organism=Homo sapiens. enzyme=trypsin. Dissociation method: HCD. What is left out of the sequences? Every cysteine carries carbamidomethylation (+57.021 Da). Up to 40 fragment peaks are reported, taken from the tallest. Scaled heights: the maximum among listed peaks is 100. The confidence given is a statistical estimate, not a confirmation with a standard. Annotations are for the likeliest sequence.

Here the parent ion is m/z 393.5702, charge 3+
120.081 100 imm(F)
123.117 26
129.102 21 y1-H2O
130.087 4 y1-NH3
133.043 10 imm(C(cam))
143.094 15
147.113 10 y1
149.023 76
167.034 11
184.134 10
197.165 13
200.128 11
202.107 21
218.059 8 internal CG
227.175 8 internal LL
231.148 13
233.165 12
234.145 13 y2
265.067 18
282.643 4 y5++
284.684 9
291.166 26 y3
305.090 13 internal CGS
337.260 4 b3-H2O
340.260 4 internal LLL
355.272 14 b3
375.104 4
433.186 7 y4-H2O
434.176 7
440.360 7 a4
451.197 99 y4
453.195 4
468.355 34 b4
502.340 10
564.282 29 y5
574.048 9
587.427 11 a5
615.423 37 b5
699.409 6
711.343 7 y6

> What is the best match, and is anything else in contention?
* KLLLFICGSK (0.99)

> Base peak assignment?
The ion imm(F) gives the peak at m/z 120.081; it corresponds to the immonium ion of phenylalanine.

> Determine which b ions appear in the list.
b3, b4 and b5.

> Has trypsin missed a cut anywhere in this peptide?
Yes: after K1 (1 in all).